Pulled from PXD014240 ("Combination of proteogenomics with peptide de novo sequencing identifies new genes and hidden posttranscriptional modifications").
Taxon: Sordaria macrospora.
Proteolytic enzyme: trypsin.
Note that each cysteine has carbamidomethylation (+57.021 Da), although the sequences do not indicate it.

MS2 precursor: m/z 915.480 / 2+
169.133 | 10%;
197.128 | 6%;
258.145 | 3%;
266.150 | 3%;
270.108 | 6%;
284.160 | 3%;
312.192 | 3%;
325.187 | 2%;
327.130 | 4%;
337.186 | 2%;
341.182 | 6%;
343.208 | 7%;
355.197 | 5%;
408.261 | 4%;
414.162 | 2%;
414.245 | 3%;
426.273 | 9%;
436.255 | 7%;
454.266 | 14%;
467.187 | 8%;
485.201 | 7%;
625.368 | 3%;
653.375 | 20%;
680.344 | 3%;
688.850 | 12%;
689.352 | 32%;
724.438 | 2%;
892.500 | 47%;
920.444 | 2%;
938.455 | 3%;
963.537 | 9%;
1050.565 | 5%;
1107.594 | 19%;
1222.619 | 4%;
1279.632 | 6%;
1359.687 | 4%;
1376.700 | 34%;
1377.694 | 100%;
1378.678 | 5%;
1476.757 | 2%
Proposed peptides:
- LGSPVPGDGSAPAAPAAAPAR, confident, 99%
Chemical formula: C79H128N24O26 | Calculated monoisotopic mass: 1828.9432 Da | Matched intensity: 62% | Bonds covered: 12 of 20 | Source protein: UBX domain-containing protein 1 (SMACR_03176, A0A8S8ZYP6) | Protein positions: 307-327 | Protein's organism: Sordaria macrospora | Neutral mass: 1828.945 Da
Fragment annotation:
169.13,internal PV-CO
197.13,internal PV
258.15,b3
266.15,internal SPV-H2O
270.11,internal PGD
284.16,internal SPV
327.13,internal PGDG
337.19,b4-H2O
341.18,internal GSPV
343.21,y3
355.20,b4
414.16,internal PGDGS
414.25,y4
426.27,a5
436.26,b5-H2O
454.27,b5
485.20,internal PGDGSA
653.38,y7
680.34,y16-NH3^2
688.85,y16^2
892.50,y10
920.44,b11-H2O
938.46,b11
963.54,y11
1050.57,y12
1107.59,y13
1222.62,y14
1279.63,y15
1359.69,y16-NH3
1376.70,y16